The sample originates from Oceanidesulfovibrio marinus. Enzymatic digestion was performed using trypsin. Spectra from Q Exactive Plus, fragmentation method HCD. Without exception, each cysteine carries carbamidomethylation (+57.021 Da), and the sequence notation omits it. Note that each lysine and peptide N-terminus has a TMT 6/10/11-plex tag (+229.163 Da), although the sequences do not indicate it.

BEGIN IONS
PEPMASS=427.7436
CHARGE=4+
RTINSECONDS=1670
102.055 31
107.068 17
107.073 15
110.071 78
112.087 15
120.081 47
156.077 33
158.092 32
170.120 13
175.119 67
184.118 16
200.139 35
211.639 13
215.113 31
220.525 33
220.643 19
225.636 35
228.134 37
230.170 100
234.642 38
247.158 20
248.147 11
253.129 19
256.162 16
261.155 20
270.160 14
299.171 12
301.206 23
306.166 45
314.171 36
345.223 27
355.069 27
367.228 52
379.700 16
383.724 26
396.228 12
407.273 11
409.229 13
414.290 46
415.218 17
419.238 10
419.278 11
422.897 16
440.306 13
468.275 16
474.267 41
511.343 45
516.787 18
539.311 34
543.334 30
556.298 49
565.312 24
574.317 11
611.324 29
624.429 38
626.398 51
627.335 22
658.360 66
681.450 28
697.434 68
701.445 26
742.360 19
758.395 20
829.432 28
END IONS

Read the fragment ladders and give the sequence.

The precursor sits at m/z 427.7436 with charge 4+, so the neutral mass is 1706.945 Da.

y series, read from the C-terminus, starting from water plus a proton (19.018):
y1 175.119: +156.101 = R
y3 345.223: +170.104 = a gap, perhaps A + V, or G + L/I
y4 474.267: +129.044 = E
y5 611.324: +137.057 = H
y6 758.395: +147.071 = F
y7 829.432: +71.037 = A
Delta mass, final y ion to intact peptide (MH+): 878.52 = a gap of unknown composition

b series, read from the N-terminus, starting from a proton (1.007):
b1 367.228: +366.221 = H with the terminal +229.16
b2 468.275: +101.047 = T
b3 539.311: +71.036 = A

From b 539.311, y 829.432 and the neutral mass: 340.22 = a gap of unknown composition

So far the sequence reads HTA<340.22>AFHE<170.104>R, with masses in place of the unread parts.

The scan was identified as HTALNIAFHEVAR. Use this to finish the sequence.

340.22 Da is LNI, whose residues add up to 340.211.
170.104 Da is VA, whose residues add up to 170.106.
Total: 1706.942 Da calculated, 1706.945 Da from the precursor.

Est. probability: 0.99
Fragment ions:
m/z 230.170: intact tag
m/z 110.071: imm. H
m/z 175.119: y1
m/z 367.228: b1
m/z 120.081: imm. F
m/z 306.166: y5²⁺
m/z 474.267: y4
m/z 234.642: b2²⁺
m/z 225.636: b2-H2O²⁺
m/z 539.311: b3
m/z 158.092: y1-NH3
m/z 102.055: imm. E
m/z 611.324: y5
m/z 829.432: y7
m/z 345.223: y3
m/z 383.724: b5²⁺
m/z 758.395: y6
m/z 261.155: b3-H2O²⁺
m/z 415.218: y7²⁺
m/z 184.118: b1²⁺
m/z 468.275: b2
m/z 379.700: y6²⁺
m/z 112.087: imm. R-NH3
m/z 270.160: b3²⁺
m/z 299.171: int ALN